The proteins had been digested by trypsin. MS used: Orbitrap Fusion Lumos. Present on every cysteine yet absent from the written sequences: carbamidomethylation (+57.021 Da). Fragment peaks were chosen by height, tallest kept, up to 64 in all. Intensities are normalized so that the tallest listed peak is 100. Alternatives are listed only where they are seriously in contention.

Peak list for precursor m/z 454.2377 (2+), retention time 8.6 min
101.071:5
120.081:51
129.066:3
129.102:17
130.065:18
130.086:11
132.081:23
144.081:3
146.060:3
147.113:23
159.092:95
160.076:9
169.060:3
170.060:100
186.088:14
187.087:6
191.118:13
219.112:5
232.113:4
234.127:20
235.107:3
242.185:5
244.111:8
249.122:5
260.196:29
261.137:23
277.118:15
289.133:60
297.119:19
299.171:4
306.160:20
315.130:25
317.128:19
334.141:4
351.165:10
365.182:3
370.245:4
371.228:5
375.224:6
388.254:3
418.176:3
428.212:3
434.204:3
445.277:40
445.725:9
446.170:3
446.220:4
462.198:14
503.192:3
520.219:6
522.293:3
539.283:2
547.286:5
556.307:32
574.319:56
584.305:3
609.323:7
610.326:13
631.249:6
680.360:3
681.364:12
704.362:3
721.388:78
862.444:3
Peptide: WFEGQLK - 0.99
Mods: none
Elemental formula: C44H62N10O11
Precursor error: +1.0 ppm
Bonds covered: 6 of 6
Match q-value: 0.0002
Precursor neutral mass: 906.461 Da
Order taken from the database: none
Ions assigned: imm W (159.09), y6 (721.39), y5 (574.32), imm F (120.08), y4 (445.28), y5-H2O (556.31), y2 (260.20), int. EGQ (315.13), y1 (147.11), a2 (306.16), int. EGQ-H2O (297.12), y1-H2O (129.10), int. FE (277.12), int. FEGQ (462.20), int. GQ (186.09), y1-NH3 (130.09), prec-NH3^2 (445.73), b4 (520.22), b5-NH3 (631.25), int. FE-CO (249.12), y3-NH3 (371.23), imm Q (101.07), y2-H2O (242.19), int. GQL (299.17), int. FEG (334.14), y3-H2O (370.25), y3 (388.25), y6-NH3 (704.36), int. EGQL (428.21)